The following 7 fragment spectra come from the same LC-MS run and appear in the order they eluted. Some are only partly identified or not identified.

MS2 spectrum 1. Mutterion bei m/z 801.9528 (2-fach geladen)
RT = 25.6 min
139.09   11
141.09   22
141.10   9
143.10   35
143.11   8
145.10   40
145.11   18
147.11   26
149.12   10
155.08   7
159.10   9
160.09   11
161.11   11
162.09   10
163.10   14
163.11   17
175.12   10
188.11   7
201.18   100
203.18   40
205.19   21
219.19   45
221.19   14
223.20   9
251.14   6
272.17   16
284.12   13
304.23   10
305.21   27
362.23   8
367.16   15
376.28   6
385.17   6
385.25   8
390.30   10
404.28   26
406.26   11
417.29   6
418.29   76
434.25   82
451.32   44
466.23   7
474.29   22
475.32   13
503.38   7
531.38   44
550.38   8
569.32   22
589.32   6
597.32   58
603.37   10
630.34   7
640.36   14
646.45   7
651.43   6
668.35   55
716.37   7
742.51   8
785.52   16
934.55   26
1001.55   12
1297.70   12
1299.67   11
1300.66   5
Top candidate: [iTRAQ8plex]-EYAPGETVK[iTRAQ8plex] at M+1 (99%)
Chemical formula: C58[13C]14H116N16[15N]2O22
Explained intensity: 27%
Observed mass: 1601.891 Da (M+1 peak)
Peaks accounted for:
mz,ion
284.12,int(PGE)
406.26,a1
434.25,b1
451.32,y1
550.38,y2
569.32,a2
597.32,b2
640.36,a3
651.43,y3
668.35,b3
934.55,y6

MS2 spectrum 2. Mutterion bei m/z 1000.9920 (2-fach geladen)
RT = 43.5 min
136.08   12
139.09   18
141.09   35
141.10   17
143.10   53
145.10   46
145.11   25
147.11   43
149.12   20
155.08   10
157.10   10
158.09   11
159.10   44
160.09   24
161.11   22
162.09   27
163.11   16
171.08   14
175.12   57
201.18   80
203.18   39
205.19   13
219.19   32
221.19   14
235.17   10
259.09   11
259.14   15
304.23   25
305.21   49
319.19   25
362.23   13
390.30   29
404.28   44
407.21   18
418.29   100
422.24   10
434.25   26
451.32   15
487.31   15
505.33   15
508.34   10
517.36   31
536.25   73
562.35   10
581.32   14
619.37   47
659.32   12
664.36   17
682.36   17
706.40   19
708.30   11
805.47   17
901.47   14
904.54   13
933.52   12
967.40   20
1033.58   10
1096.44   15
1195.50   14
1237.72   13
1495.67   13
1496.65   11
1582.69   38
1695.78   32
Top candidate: [iTRAQ8plex]-ISGGSVVEMQGDEMTR at M+1 (99%)
Chemical formula: C74[13C]7H138N23[15N]O30S2
Explained intensity: 37%
Observed mass: 1999.969 Da (M+1 peak)
Peaks accounted for:
mz,ion
158.09,y1-NH3
175.12,y1
259.14,y2-NH3
305.21,cleaved tag
390.30,a1
407.21,y3
418.29,b1
487.31,b2-H2O
505.33,b2
536.25,y4
562.35,b3
619.37,b4
706.40,b5
708.30,y6
805.47,b6
904.54,b7
967.40,y8
1033.58,b8
1096.44,y9
1195.50,y10
1582.69,y15

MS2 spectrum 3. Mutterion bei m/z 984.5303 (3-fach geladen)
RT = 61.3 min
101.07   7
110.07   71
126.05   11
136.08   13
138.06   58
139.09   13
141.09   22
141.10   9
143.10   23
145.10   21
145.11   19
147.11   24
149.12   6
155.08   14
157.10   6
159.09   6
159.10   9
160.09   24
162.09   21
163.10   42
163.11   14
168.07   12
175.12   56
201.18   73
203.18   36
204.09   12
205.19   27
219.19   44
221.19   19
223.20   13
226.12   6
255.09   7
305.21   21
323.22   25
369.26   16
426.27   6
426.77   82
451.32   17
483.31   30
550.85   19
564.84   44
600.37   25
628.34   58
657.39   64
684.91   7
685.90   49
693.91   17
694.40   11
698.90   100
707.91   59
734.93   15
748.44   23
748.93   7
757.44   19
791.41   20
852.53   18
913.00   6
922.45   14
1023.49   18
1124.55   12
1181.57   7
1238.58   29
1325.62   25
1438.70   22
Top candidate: unassigned
Observed mass: 2950.569 Da

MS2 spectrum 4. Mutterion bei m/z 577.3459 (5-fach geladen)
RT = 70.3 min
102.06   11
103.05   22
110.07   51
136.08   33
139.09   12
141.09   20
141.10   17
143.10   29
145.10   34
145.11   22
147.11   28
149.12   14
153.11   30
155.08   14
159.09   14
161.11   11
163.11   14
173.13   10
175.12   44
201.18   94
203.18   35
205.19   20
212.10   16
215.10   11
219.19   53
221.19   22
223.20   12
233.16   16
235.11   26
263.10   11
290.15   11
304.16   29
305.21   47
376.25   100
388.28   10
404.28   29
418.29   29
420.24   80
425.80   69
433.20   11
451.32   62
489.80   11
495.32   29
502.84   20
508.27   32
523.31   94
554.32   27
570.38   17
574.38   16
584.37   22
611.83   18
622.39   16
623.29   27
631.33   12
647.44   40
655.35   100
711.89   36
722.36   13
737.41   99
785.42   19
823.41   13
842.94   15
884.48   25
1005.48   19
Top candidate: unidentified
Observed mass: 2881.693 Da

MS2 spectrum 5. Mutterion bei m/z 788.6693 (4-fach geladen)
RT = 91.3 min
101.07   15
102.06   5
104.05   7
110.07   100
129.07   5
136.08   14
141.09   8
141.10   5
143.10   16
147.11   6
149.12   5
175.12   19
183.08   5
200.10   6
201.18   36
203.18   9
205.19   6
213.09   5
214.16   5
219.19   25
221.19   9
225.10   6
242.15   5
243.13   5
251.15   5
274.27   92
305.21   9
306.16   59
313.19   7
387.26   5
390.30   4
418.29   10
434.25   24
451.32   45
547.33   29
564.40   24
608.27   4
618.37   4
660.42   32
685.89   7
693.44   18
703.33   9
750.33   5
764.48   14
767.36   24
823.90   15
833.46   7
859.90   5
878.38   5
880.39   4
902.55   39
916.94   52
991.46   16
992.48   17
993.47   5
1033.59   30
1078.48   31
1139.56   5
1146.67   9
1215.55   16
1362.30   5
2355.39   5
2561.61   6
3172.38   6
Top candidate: [iTRAQ8plex]-LEGDASDFHEQIADLQAQIAELK[iTRAQ8plex] at M+2 (95%)
Chemical formula: C124[13C]14H221N35[15N]2O46
Explained intensity: 38%
Observed mass: 3150.648 Da (M+2 peak)
Peaks accounted for:
mz,ion
101.07,immonium Q
102.06,immonium E
110.07,immonium H
305.21,cleaved tag
390.30,a1
418.29,b1
451.32,y1
547.33,b2
564.40,y2
693.44,y3
703.33,b10(2+)
764.48,y4
767.36,b11(2+)
823.90,b12(2+)
916.94,b14(2+)
992.48,b7
1139.56,b8

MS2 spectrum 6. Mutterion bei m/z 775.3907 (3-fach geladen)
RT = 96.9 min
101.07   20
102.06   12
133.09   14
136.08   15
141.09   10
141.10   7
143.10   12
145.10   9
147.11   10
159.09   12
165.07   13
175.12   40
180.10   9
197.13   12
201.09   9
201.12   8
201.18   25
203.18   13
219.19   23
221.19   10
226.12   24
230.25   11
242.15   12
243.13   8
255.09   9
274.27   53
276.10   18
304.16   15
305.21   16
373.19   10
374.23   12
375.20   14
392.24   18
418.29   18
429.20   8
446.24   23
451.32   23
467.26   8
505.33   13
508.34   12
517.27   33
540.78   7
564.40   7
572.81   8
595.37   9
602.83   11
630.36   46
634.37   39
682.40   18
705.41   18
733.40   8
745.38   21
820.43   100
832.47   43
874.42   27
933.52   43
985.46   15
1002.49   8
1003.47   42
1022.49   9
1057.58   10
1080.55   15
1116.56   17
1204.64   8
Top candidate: [iTRAQ8plex]-SLEADLM[Oxidation]QLQ[Deamidated]EDLAAAER (95%)
Chemical formula: C90[13C]7H162N25[15N]O37S
Error: -0.7 ppm
Explained intensity: 53%
Observed mass: 2323.150 Da
Peaks accounted for:
mz,ion
101.07,immonium Q
102.06,immonium E
175.12,y1
201.09,int(EA)
242.15,int(QL)
243.13,int(LE)
276.10,int(M[Oxidation]Q)
304.16,y2
375.20,y3
392.24,b1
429.20,y4-NH3
446.24,y4
505.33,b2
517.27,y5
630.36,y6
634.37,b3
705.41,b4
745.38,y7
820.43,b5
874.42,y8
933.52,b6
985.46,y9-H2O
1003.47,y9
1080.55,b7
1116.56,y10

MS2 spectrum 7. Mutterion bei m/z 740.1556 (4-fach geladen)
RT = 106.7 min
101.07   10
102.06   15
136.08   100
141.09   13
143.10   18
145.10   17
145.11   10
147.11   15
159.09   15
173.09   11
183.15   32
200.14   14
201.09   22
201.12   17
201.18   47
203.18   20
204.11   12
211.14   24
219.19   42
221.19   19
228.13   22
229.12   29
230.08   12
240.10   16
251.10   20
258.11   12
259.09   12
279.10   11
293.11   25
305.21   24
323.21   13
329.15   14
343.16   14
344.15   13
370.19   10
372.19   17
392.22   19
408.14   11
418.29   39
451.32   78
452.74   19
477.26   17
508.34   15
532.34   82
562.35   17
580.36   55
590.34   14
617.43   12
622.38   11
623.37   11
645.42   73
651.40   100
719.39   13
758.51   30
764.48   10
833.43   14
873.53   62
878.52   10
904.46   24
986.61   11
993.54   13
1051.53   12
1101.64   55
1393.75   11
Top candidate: [iTRAQ8plex]-GDLENAFLNLVQC[Carbamidomethyl]IQNK[iTRAQ8plex]PLY (80%)
Observed mass: 2956.593 Da
Peaks accounted for:
mz,ion
101.07,immonium Q
102.06,immonium E
136.08,immonium Y
305.21,cleaved tag
392.22,y3
477.26,b2
562.35,a3
590.34,b3
719.39,b4
833.43,b5
904.46,b6
1051.53,b7

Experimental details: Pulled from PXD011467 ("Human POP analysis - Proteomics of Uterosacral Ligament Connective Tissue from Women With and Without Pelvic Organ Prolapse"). Material from Homo sapiens was analysed. Experimental condition: material: uterosacral ligament connective tissue. Digestion protease: trypsin. Acquisition was done on Q Exactive.